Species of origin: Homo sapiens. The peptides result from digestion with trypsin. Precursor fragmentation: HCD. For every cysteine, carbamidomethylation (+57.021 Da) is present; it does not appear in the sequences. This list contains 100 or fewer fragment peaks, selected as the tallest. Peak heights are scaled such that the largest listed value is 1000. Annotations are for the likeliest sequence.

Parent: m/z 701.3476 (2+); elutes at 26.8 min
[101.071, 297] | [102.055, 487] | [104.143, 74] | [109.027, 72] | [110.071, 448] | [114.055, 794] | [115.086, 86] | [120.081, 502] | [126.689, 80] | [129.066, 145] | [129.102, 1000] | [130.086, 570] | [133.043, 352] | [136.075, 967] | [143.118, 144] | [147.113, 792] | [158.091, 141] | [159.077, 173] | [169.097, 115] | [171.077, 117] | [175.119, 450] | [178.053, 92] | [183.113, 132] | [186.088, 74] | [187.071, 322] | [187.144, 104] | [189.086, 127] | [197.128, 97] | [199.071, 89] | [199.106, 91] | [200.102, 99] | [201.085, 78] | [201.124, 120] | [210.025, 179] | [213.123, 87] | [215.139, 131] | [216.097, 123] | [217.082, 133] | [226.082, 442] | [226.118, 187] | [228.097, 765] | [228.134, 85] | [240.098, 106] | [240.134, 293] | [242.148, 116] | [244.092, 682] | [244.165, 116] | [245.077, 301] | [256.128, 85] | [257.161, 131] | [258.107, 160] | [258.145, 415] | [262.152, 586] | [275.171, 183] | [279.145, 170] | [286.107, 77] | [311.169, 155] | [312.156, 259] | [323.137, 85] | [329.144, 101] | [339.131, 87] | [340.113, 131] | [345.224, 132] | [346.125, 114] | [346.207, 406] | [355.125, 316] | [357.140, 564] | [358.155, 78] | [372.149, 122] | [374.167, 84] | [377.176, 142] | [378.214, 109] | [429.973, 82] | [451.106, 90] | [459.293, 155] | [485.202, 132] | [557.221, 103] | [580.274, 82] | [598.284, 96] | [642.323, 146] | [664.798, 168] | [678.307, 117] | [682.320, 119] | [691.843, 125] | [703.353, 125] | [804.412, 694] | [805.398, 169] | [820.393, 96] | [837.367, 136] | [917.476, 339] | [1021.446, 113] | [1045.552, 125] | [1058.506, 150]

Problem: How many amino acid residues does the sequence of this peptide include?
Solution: 12 residues in total.

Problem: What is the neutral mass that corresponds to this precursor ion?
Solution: The expression (m/z − 1.00728) × 2 evaluates to 1400.681 Da.

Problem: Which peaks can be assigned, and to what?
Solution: y1-H2O at 129.102, b1 at 114.055, y1 at 147.113, b2 at 228.097, y7 at 804.412, y1-NH3 at 130.086, b3 at 357.140, immonium E at 102.055, y2-NH3 at 258.145, y3 at 346.207, immonium Q at 101.071, y2 at 275.171, y4 at 459.293, b4 at 485.202, y2-H2O at 257.161, b3-NH3 at 340.113, y6 at 703.353, y9 at 1045.552, internal NEQ at 372.149, internal TDE at 346.125, a3 at 329.144, a2 at 200.102, b5 at 598.284, b3-H2O at 339.131, b5-H2O at 580.274

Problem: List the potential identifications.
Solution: [Acetyl]-ANEQLTDELAQK 0.99

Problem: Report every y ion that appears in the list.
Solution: y1, y2, y3, y4, y6, y7 and y9.

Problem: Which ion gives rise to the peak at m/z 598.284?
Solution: m/z 598.284 is b5: the first 5 residues (ANEQL), charge 1+.

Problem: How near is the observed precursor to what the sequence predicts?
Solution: The calculated m/z comes out at 701.3464, for an error of +1.6 ppm.

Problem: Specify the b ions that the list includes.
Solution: b1, b2, b3, b4 and b5.